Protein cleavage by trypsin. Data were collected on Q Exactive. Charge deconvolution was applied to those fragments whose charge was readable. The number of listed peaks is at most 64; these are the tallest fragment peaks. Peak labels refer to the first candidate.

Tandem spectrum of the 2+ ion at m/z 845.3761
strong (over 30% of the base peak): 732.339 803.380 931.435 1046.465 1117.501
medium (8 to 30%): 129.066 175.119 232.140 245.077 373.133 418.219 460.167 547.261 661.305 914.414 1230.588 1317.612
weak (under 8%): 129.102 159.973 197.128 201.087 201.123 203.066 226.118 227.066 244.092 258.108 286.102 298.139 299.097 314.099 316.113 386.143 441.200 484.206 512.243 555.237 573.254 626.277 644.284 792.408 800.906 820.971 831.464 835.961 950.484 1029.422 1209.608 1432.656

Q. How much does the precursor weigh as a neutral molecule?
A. A neutral mass of 1688.738 Da follows from (m/z − 1.00728) × 2.

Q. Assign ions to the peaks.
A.
* 129.07 = b2
* 175.12 = y1
* 201.09 = internal AE
* 201.12 = internal SL
* 203.07 = internal DS
* 227.07 = internal ED-H2O
* 232.14 = y2
* 244.09 = internal DQ
* 245.08 = internal ED
* 258.11 = b3
* 316.11 = internal AED
* 373.13 = b4
* 418.22 = y3
* 460.17 = b5
* 547.26 = y4
* 555.24 = b6-H2O
* 573.25 = b6
* 626.28 = b7-H2O
* 644.28 = b7
* 661.31 = y5
* 732.34 = y6
* 803.38 = y7
* 914.41 = y8-NH3
* 931.44 = y8
* 1046.47 = y9
* 1117.50 = y10
* 1230.59 = y11
* 1317.61 = y12
* 1432.66 = y13

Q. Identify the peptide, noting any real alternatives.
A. {"GAEDSLADQAANEWGR": "near certain"}

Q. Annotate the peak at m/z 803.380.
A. m/z 803.380 is due to y7, that is, the last 7 residues (AANEWGR), charge 1+.

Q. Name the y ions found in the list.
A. y1, y2, y3, y4, y5, y6, y7, y8, y9, y10, y11, y12 and y13.